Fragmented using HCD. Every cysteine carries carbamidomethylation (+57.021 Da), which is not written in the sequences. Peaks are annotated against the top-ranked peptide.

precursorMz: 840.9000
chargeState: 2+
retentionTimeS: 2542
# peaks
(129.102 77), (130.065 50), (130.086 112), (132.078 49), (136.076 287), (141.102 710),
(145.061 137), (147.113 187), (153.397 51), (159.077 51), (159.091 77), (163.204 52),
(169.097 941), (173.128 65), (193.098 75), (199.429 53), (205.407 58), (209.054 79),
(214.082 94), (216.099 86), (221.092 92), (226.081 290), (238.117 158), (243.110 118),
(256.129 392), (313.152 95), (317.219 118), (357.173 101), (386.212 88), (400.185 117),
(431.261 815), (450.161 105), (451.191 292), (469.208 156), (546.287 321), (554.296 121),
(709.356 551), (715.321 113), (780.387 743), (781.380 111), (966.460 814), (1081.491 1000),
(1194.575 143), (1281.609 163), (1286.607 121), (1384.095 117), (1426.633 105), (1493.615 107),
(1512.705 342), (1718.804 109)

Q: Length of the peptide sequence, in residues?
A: Its length is 16 residues.

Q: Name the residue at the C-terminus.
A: That is lysine (K).

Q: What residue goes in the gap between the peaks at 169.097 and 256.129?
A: They sit 87.032 apart, and that matches serine (S) (residue mass 87.032).

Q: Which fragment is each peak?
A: 147.113 is y1 | 317.219 is y3 | 431.261 is y4 | 546.287 is y5 | 709.356 is y6 | 780.387 is y7 | 966.460 is y8 | 1081.491 is y9 | 1194.575 is y10 | 1281.609 is y11 | 1512.705 is y14 | 169.097 is b2 | 256.129 is b3 | 313.152 is b4 | 400.185 is b5 | 715.321 is b8 | 129.102 is y1-H2O | 130.086 is y1-NH3 | 238.117 is b3-H2O | 469.208 is b6-H2O | 141.102 is a2 | 145.061 is internal-SG | 159.077 is internal-AS | 216.099 is internal-ASG | 450.161 is internal-YDNG | 136.076 is Imm-Y | 159.091 is Imm-W

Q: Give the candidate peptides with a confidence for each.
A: PASGSSIDWAYDNGIK
How sure: firm, 99%

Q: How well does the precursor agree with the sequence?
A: The error is +3.8 ppm relative to the theoretical m/z of 840.8968.

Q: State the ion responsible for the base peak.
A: The peak at m/z 1081.491 comes from y9, that is, the last 9 residues (DWAYDNGIK), charge 1+.

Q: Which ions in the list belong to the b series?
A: b2, b3, b4, b5 and b8.